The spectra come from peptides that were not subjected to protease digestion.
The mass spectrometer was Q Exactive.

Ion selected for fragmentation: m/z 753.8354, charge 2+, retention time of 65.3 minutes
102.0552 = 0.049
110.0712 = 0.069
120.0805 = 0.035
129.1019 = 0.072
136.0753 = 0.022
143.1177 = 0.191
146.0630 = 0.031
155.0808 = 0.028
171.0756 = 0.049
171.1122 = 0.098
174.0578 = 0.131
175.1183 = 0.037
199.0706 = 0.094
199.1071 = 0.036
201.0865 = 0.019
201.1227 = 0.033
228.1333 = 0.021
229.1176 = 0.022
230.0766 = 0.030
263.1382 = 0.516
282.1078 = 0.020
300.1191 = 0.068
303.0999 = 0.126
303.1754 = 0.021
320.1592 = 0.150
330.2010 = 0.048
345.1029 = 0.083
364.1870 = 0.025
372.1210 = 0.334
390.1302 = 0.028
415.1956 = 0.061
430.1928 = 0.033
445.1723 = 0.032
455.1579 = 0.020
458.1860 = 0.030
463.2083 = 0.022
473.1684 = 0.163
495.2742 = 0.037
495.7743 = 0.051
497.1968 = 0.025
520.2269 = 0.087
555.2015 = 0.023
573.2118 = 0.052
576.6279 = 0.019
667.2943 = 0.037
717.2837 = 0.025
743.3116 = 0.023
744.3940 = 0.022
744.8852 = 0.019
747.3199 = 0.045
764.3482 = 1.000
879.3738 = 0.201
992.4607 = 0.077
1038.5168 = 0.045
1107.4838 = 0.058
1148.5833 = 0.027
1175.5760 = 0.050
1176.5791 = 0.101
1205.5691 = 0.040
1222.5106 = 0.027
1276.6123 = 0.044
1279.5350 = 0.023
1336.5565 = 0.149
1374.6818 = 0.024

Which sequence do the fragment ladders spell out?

The precursor, m/z 753.8354 with charge state 2+, has neutral mass 1505.656 Da.

y ions: C-terminus first, starting mass water plus a proton (19.018):
y1 175.1183: +156.1005 = R
y2 303.1754: +128.0571 = Q
y3 463.2083: +160.0329 = C(+57.02)
y4 520.2269: +57.0186 = G
y5 667.2943: +147.0674 = F
y6 764.3482: +97.0539 = P
y7 879.3738: +115.0256 = D
y8 992.4607: +113.0869 = L/I
y9 1107.4838: +115.0231 = D
y10 1222.5106: +115.0268 = D
y11 1279.5350: +57.0244 = G
y12 1336.5565: +57.0215 = G
Remainder from the last y ion to MH+: 170.11 = a mass that would fit A + V, or G + L/I

Series: b; read from: N-terminus; start: a proton (1.007):
b2 171.1122: +170.1049 = a mass that would fit A + V, or G + L/I
b3 228.1333: +57.0211 = G
b ion 743.3116: +515.1783 = an unresolved gap

Reading, N- to C-terminus: (170.1049 Da)GGDDLDPFGC[+57.0215]QR (unresolved stretches are given as masses). Leu and Ile weigh the same, so both are written L.

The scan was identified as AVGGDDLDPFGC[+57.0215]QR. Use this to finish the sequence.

Gap 170.1049 -> AV (170.106)
The whole peptide comes to 1505.657 Da, against 1505.656 measured.

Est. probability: 0.99
Peak identities: y1 (175.1183) | y2 (303.1754) | y3 (463.2083) | y4 (520.2269) | y5 (667.2943) | y6 (764.3482) | y7 (879.3738) | y8 (992.4607) | y9 (1107.4838) | y10 (1222.5106) | y11 (1279.5350) | y12 (1336.5565) | b2 (171.1122) | b3 (228.1333) | b8 (743.3116) | y6-NH3 (747.3199) | b6-H2O (497.1968) | a2 (143.1177) | int(DL-CO) (201.1227) | int(DL) (229.1176) | int(GGD) (230.0766) | int(GGDD) (345.1029) | immonium F (120.0805)